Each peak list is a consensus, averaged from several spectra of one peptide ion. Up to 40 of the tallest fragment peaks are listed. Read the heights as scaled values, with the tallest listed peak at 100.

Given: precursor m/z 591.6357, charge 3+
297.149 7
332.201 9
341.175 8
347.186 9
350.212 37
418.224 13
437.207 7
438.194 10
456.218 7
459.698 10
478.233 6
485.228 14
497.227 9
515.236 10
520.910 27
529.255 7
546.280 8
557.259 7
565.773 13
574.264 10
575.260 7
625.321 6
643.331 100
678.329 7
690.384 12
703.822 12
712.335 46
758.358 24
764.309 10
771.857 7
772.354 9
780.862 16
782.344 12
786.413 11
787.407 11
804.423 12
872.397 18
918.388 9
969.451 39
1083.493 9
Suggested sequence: LVHPDKNPNDPQAAEK - 99%
Intensity explained: 85%; Cleavages seen: 10 of 15; Stretches of unproven order: L1-V2, P4-K6, A14-K16
Peak labels: {"int. PQA": 297.149, "b3-H2O+": 332.201, "int. PDK": 341.175, "y3+": 347.186, "b3+": 350.212, "y4+": 418.224, "int. HPDK": 478.233, "y9++": 485.228, "int. PQAAE": 497.227, "y14+++": 520.910, "y5-NH3+": 529.255, "y5+": 546.280, "b10-NH3++": 557.259, "b10++": 565.773, "y6-H2O+": 625.321, "y6+": 643.331, "b12++": 678.329, "b6+": 690.384, "y13-NH3++": 703.822, "y13++": 712.335, "y7+": 758.358, "y14-H2O++": 771.857, "y14-NH3++": 772.354, "y14++": 780.862, "b7-H2O+": 786.413, "b7-H2O+ isotope": 787.407, "b7+": 804.423, "y8+": 872.397, "y9+": 969.451, "y10+": 1083.493}

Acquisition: The sample analysed here came from Zea mays. The fragments were produced by CID.